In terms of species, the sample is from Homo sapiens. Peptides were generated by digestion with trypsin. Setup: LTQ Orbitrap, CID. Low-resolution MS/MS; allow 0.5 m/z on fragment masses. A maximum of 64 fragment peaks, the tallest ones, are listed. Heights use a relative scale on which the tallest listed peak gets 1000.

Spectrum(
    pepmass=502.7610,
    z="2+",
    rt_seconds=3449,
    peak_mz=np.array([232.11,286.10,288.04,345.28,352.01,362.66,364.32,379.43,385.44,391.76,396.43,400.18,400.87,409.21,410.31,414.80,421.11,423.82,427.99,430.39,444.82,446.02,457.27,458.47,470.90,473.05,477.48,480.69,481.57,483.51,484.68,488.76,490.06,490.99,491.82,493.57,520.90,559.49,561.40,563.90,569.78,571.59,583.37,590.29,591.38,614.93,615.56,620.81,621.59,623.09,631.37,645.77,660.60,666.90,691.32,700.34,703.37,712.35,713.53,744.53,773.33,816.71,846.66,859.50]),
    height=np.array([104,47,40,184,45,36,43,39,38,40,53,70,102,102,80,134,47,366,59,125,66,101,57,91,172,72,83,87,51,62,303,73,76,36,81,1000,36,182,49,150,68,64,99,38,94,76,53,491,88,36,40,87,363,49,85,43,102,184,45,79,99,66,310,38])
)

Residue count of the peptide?
Peptide length = 9 residues.

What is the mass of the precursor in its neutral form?
1003.507 Da, calculated as (m/z − 1.00728) × 2.

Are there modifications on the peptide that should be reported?
Nope.

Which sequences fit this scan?
SAWTDVIGR, 98%

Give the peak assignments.
232.11 = y2 +GR | 559.49 = y5 +DVI | 660.60 = y6 +T | 846.66 = y7 +W | 423.82 = y7^2 | 561.40 = b5 | 773.33 = b7 +VI | 345.28 = b3 or y3 | 493.57 = prec-H2O^2